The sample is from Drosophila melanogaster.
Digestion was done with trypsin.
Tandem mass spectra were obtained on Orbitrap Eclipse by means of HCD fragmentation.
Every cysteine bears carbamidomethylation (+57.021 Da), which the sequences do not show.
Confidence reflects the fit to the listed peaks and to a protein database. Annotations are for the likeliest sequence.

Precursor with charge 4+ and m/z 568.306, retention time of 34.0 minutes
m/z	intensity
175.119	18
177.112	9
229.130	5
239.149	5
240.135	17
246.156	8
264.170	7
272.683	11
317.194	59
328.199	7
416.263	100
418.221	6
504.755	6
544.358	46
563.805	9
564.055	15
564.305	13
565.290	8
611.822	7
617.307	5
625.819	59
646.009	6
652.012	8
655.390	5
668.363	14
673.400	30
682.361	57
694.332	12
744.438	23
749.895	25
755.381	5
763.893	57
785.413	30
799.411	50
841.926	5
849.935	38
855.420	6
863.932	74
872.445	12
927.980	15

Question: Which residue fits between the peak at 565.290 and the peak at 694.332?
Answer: Gap of 129.042 observed, consistent with residue mass 129.043 for glutamate (E).

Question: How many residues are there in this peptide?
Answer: 19 amino acid residues.

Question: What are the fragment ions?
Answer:
y1 175.119
y2 246.156
y3 317.194
y4 416.263
y5 544.358
y5++ 272.683
y6 673.400
y7 744.438
b3 418.221
b4 565.290
b5 694.332
b8++ 504.755
b10++ 625.819
b11++ 682.361
b12++ 763.893
b13++ 799.411
b14++ 863.932
b15++ 927.980
b16+++ 652.012
y2-NH3 229.130
y5-NH3++ 264.170
y6-H2O 655.390
y6-H2O++ 328.199
b10-NH3++ 617.307
b12-NH3++ 755.381
b14-NH3++ 855.420
precursor-H2O++++ 563.805
precursor-NH3++++ 564.055
precursor-NH3++++ isotope 564.305

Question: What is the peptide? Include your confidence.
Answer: RFNFETGRIELYAEKVAAR, confident

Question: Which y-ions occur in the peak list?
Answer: y1, y2, y3, y4, y5, y6 and y7.

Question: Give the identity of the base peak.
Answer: m/z: 416.263 | Ion: y4 | Description: the last 4 residues (VAAR), charge 1+

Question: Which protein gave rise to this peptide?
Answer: Small ribosomal subunit protein uS3 (RpS3, Q06559), residues 78 to 96 (other genes whose proteins hold it: 1).